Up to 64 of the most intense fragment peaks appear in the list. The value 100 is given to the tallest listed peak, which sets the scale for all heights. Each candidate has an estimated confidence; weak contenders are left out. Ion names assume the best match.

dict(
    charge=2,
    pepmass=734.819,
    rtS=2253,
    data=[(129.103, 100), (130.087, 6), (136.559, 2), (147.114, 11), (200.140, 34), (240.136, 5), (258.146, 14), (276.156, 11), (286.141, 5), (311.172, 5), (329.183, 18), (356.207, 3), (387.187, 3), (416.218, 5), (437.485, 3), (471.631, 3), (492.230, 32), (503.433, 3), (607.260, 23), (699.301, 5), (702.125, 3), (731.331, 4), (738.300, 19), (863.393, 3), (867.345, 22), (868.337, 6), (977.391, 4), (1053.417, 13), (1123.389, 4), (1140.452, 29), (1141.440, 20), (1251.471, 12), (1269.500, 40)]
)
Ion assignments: y1-18 (129.103), y10 (1269.500), b2 (200.140), y4 (492.230), y9 (1140.452), y5 (607.260), y7 (867.345), y6 (738.300), b3 (329.183), y2-18 (258.146), y8 (1053.417), y10-18 (1251.471), y2 (276.156), y1 (147.114), y1-17 (130.087), b3-18 (311.172), y11^2 (699.301), b4 (416.218), b6 (731.331), y3-18 (387.187)
Top hit: AKESWEMN(deam)SEEK (very strong)
Mods: deamidation on N8 | Elemental formula: C61H93N15O25S | Monoisotopic mass: 1467.6188 Da | Share of listed intensity explained: 86% | Bonds covered: 10 of 11 | Organism: Homo sapiens

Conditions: Species of origin: Homo sapiens. Sample details: material: cell line. The sample was digested using trypsin. Peptides were fragmented with HCD.